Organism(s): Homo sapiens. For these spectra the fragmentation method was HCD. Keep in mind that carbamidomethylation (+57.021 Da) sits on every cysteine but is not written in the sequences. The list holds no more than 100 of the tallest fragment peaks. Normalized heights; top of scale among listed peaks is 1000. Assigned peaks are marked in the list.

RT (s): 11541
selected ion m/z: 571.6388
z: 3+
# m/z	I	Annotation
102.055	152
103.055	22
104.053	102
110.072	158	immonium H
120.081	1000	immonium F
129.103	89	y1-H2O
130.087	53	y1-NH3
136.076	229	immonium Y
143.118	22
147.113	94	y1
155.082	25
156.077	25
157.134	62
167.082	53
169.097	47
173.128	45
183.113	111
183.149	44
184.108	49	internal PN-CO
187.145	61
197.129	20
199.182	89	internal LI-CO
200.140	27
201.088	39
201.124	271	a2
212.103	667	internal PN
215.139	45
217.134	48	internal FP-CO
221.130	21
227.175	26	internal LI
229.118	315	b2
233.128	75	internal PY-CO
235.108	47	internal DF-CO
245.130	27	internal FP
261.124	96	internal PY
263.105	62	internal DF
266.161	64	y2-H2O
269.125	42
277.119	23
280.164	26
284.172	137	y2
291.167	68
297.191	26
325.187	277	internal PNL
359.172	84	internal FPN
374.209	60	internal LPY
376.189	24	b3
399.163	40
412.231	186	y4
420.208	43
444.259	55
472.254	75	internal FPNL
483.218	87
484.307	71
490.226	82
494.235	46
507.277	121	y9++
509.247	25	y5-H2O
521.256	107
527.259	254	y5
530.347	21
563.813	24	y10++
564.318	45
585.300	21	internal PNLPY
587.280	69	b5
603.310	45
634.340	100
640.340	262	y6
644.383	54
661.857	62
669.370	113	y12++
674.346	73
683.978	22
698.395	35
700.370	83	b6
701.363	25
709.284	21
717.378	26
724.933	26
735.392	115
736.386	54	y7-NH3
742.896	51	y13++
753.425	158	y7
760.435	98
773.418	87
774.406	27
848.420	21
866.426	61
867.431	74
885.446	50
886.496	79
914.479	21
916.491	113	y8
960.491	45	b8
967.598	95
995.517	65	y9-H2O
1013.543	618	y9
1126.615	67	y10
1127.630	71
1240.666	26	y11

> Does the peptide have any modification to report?
Nope.

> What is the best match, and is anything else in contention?
LDFPNLPYLIDGAHK
Confidence: 0.99

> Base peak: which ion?
The peak at m/z 120.081 is immonium F: the immonium ion of phenylalanine.